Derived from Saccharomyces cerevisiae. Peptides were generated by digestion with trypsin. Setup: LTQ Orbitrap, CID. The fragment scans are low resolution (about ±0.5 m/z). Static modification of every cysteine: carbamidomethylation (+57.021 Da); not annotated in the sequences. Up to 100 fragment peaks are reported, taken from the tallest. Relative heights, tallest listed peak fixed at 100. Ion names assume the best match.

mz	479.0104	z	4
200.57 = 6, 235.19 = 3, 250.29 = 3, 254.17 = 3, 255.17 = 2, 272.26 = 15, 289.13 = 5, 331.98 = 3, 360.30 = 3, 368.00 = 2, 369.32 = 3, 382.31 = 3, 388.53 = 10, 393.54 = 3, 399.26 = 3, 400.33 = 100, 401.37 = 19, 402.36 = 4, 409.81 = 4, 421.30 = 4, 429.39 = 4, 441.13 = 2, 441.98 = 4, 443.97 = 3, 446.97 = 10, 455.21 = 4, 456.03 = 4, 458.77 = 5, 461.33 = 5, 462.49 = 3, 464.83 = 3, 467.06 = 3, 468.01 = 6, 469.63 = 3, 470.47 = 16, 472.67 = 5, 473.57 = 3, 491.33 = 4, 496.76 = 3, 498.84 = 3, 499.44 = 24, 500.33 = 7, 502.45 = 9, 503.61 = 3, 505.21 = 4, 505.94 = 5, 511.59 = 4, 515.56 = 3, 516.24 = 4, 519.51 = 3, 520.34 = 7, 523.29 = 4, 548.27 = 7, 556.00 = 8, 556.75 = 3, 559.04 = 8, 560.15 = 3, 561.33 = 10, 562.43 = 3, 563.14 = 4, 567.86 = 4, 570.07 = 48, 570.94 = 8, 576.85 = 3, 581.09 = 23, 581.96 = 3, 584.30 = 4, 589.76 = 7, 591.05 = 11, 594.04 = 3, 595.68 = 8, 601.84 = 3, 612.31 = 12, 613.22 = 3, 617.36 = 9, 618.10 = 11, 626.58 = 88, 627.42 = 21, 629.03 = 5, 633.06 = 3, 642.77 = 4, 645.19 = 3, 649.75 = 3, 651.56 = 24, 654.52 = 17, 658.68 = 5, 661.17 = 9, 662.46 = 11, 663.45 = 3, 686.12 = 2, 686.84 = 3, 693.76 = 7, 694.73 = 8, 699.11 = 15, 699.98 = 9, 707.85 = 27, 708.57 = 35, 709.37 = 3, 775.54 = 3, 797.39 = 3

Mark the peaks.
* 499.44 = y4
* 612.31 = y5
* 775.54 = y6
* 388.53 = y6++
* 570.07 = b10++
* 651.56 = b11++
* 707.85 = b12++
* 613.22 = y5 isotope

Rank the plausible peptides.
FGMK(+4)HHDGSHYLSK(+4)VR(+6)
Est. probability: 98%

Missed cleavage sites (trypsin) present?
The peptide contains none.

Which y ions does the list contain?
y4, y5 and y6.